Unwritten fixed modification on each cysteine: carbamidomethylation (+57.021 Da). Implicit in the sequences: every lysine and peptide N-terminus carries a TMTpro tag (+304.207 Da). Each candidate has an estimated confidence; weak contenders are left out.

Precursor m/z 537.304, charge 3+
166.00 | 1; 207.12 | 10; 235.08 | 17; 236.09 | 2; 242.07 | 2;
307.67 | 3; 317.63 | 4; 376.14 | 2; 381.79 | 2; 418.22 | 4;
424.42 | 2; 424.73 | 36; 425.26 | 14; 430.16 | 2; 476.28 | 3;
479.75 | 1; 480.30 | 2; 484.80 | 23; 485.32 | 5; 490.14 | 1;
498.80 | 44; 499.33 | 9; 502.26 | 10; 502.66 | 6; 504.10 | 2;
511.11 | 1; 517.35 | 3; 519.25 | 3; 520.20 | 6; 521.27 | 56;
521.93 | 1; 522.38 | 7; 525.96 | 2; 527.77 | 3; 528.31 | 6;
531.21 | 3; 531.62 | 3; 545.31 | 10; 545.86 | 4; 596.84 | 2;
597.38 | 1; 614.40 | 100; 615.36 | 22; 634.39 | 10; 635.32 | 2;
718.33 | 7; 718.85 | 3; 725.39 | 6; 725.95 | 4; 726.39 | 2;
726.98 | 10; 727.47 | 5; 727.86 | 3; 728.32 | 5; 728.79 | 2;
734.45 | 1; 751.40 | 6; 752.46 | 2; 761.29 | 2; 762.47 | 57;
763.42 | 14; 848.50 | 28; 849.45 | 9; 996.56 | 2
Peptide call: TDLQPHPVTAAR (99%)
PTMs: only the fixed ones | Taxon: Streptomyces formicae
Assignments: 418.22 is y4+, 517.35 is y5+, 614.40 is y6+, 307.67 is y6++, 751.40 is y7+, 848.50 is y8+, 424.73 is y8++, 545.31 is y10++, 521.27 is b2+, 634.39 is b3+, 762.47 is b4+, 996.56 is b6+, 498.80 is b6++, 596.84 is b8++, 718.33 is b11++, 615.36 is y6+ 13C, 635.32 is b3+ 13C, 752.46 is y7+ 13C, 763.42 is b4+ 13C, 849.45 is y8+ 13C

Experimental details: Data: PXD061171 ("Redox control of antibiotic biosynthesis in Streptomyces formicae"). Species sampled: Streptomyces formicae. Recorded for this sample: material: whole-cell biomass; medium: SFM agar; time: 5 days growth. Proteins were digested with trypsin. The spectra come from Orbitrap Eclipse, and fragmentation was by CID. Fragment tolerance: 0.5 m/z.